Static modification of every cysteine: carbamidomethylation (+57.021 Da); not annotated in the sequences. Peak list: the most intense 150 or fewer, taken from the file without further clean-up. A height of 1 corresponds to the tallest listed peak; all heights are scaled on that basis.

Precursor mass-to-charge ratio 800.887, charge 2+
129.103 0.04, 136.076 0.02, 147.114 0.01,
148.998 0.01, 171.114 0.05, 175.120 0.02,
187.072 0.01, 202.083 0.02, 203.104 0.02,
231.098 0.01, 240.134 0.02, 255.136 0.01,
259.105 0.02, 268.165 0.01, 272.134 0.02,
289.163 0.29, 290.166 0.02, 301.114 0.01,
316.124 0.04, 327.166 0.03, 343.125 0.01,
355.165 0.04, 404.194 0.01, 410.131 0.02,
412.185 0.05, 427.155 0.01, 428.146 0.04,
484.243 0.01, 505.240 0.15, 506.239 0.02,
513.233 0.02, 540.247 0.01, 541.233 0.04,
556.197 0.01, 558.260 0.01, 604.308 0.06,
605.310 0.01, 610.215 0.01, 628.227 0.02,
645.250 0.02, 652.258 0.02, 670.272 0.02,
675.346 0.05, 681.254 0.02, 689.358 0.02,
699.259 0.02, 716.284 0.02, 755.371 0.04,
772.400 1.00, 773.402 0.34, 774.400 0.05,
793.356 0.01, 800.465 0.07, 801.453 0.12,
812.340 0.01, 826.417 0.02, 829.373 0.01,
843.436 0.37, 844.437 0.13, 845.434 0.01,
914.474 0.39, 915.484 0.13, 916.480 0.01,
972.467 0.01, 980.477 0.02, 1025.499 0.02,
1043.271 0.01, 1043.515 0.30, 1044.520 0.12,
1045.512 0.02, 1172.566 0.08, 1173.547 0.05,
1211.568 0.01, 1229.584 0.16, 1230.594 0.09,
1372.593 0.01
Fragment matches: y1 175.120 | y2 289.163 | y3 404.194 | y4 505.240 | y5 604.308 | y6 675.346 | y7 772.400 | y8 843.436 | y9 914.474 | y10 1043.515 | y11 1172.566 | y12 1229.584 | b2 171.114 | b6 558.260 | b9 829.373 | y2-NH3 272.134 | y7-NH3 755.371 | y8-NH3 826.417 | y10-H2O 1025.499 | y12-H2O 1211.568 | b3-H2O 240.134 | b4-NH3 355.165 | b5-NH3 412.185 | b6-H2O 540.247 | b6-NH3 541.233 | b7-NH3 670.272 | b9-NH3 812.340 | internal GE 187.072 | internal SN 202.083 | internal GSN 259.105 | internal PAV 268.165 | internal NGE 301.114 | internal PAVTD 484.243 | y2 isotope 290.166 | y4 isotope 506.239 | y5 isotope 605.310 | y7 isotope 773.402 | y7 2nd isotope 774.400 | y8 isotope 844.437 | y8 2nd isotope 845.434 | y9 isotope 915.484 | y9 2nd isotope 916.480 | y10 isotope 1044.520 | y12 isotope 1230.594
Proposed peptide: IGSNGEEAAPAVTDNR
Assignment confidence: high, 99%
Chemical formula: C64H105N21O27
Theoretical neutral mass: 1599.7489 Da
Intensity explained: 84%
Protein's organism: Arabidopsis thaliana
Precursor neutral mass: 1599.759 Da
Order taken from the database: I1-G2, S3-N4

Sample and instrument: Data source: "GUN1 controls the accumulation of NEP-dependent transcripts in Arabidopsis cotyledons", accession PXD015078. The sample was obtained from Arabidopsis thaliana. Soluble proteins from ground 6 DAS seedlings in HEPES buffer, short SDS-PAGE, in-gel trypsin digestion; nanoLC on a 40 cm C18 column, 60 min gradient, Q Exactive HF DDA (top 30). The peptides come from proteins digested with trypsin.